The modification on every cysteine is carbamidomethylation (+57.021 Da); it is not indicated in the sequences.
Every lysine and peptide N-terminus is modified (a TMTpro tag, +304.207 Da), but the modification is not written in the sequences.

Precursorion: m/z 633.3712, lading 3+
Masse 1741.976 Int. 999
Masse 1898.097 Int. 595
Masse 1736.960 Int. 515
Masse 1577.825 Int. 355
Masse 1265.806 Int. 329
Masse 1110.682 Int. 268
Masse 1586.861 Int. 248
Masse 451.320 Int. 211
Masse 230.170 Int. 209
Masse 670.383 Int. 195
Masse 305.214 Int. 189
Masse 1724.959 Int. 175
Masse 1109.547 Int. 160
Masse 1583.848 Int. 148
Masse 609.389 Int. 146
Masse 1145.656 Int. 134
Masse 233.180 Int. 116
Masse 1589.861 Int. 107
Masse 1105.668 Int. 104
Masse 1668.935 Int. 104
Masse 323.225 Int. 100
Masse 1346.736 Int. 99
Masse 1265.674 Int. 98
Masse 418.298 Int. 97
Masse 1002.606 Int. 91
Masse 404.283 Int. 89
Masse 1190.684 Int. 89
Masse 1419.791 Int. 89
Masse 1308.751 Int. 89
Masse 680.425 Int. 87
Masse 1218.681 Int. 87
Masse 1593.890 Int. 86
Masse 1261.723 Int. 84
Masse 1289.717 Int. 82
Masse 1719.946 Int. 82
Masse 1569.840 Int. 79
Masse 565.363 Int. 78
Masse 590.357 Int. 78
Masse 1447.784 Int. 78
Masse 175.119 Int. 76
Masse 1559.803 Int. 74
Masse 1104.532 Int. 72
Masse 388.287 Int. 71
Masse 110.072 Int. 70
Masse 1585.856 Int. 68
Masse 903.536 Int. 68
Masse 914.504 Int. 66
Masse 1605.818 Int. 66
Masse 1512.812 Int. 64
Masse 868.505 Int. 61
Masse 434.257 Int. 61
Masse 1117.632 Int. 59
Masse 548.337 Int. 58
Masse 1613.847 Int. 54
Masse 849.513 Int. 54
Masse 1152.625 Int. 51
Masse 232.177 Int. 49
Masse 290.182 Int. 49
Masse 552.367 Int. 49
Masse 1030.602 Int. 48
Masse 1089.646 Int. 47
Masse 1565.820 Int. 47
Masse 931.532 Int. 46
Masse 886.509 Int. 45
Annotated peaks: 451.320 -> y1 +K, 552.367 -> y2 +T, 609.389 -> y3 +G, 680.425 -> y4 +A, 868.505 -> y6 +ST, 1308.751 -> y10, 434.257 -> b1 +E, 590.357 -> b2 +R, 931.532 -> b5 +PPF, 1030.602 -> b6 +V, 1117.632 -> b7 +S, 1218.681 -> b8 +T, 1289.717 -> b9 +A, 1346.736 -> b10 +G, 1447.784 -> b11 +T, 670.383 -> b3-NH3, 914.504 -> b5-NH3, 903.536 -> a5, 1002.606 -> a6, 1190.684 -> a8, 1261.723 -> a9, 1419.791 -> a11, 1898.097 -> precursor, 305.214 -> cleaved tag
Proposed peptides: {"ERPPFVSTAGTK": "almost certain"}
Monoisotopic mass: 1897.0918 Da
Error: -0.0 ppm
Matched intensity: 33%
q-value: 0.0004
Protein: Collagen alpha-1(XVIII) chain (COL18A1, A0A9F2WEF8)
Position in protein: 129-140
Taxon: Python bivittatus
Observed mass: 1897.092 Da

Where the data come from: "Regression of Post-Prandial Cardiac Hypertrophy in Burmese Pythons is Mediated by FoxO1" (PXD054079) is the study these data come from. Sample source (organism): Python bivittatus. Sample conditions: material: heart ventricle tissue; mixed: pooled feeding timepoints (TMT multiplex). Digested with trypsin. The instrument used was Q Exactive HF-X. Fragments with a clear isotope pattern were recalculated as singly charged ions.